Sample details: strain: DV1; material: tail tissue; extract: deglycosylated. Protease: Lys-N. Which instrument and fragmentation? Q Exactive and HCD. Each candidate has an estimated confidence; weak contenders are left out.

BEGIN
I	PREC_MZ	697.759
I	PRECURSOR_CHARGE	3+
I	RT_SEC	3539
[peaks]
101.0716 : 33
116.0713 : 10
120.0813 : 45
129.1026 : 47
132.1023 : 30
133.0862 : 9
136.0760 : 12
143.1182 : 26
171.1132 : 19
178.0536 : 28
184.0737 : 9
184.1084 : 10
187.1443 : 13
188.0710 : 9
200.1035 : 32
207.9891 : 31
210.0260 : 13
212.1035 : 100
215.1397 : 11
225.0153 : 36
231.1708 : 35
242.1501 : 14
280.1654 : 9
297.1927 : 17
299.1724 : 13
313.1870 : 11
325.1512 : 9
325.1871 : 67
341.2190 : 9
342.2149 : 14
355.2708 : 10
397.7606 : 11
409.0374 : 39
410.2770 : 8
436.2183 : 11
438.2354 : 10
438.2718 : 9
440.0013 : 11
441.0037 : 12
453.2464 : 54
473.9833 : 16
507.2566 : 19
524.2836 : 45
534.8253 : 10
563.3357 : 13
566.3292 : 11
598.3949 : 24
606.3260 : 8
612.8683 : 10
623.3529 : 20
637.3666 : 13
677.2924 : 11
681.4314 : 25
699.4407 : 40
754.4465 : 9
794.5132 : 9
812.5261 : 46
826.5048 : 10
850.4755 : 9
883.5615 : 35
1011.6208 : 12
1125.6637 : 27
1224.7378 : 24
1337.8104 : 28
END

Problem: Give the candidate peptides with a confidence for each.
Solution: KLLSGVTIAQGGVLPNIQAVL - near certain

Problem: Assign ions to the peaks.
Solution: 325.1871 [internal-LPN]; 453.2464 [internal-PNIQ]; 812.5261 [b8]; 524.2836 [internal-PNIQA]; 699.4407 [b7]; 231.1708 [y2]; 883.5615 [b9]; 101.0716 [immonium Q]; 132.1023 [y1]; 1337.8104 [b14]; 1125.6637 [b12]; 681.4314 [b7-H2O]; 598.3949 [b6]; 1224.7378 [b13]; 623.3529 [internal-PNIQAV]; 563.3357 [b12++]; 299.1724 [internal-QAV]; 1011.6208 [b10]; 313.1870 [internal-IAQ]; 397.7606 [b8-H2O++]; 355.2708 [b3]; 612.8683 [b13++]; 534.8253 [b11++]; 794.5132 [b8-H2O]; 754.4465 [y7]; 438.2718 [internal-LPNI]; 341.2190 [b7-H2O++]